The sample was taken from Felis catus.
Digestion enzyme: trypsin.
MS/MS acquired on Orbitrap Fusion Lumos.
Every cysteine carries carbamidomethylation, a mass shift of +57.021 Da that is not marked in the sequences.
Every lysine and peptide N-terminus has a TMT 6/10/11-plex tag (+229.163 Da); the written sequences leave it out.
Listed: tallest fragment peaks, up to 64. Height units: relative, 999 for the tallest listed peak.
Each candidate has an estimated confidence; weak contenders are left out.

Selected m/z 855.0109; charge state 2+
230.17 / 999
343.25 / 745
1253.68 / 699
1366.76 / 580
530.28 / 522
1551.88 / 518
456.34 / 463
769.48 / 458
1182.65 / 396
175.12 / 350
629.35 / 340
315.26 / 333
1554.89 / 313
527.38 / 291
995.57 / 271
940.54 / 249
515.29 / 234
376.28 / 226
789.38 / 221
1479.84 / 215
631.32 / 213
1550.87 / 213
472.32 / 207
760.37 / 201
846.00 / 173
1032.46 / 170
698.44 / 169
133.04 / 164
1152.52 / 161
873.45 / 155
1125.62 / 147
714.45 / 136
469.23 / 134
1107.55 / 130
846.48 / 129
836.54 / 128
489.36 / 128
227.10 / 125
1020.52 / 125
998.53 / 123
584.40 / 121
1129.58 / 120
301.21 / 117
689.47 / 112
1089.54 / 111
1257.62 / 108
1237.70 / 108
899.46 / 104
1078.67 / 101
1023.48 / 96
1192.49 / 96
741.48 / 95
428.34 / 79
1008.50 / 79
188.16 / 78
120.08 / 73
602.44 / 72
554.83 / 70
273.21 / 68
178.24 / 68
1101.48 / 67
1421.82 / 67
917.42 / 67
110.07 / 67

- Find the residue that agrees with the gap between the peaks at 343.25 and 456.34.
  Delta = 113.09; match: leucine or isoleucine (L/I) (residue mass 113.08).

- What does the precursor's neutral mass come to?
  The value is 1708.007 Da, the product of (m/z − 1.00728) and 2.

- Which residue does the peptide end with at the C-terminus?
  R, arginine.

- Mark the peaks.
  175.12 is y1, 227.10 is int PE, 230.17 is intact tag, 315.26 is a1, 343.25 is b1, 428.34 is a2, 456.34 is b2, 469.23 is int PEIE, 472.32 is y4, 527.38 is b3, 584.40 is b4, 698.44 is b6, 714.45 is y6, 741.48 is a7, 769.48 is b7, 940.54 is y8, 995.57 is b9, 1125.62 is y11, 1182.65 is y12, 1237.70 is b11, 1253.68 is y13, 1366.76 is y14, 1421.82 is b13

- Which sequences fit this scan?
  {"LIAGGGAPEIELALR": "high, 99%"}

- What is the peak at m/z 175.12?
  m/z 175.12 is due to y1, that is, the last residue (R), charge 1+.

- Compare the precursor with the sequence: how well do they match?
  The calculated m/z comes out at 855.0116, for an error of -0.8 ppm.

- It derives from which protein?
  T-complex protein 1 subunit delta (CCT4, A0ABI7VRY6), residues 510 to 524.

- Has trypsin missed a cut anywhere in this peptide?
  Count: 0.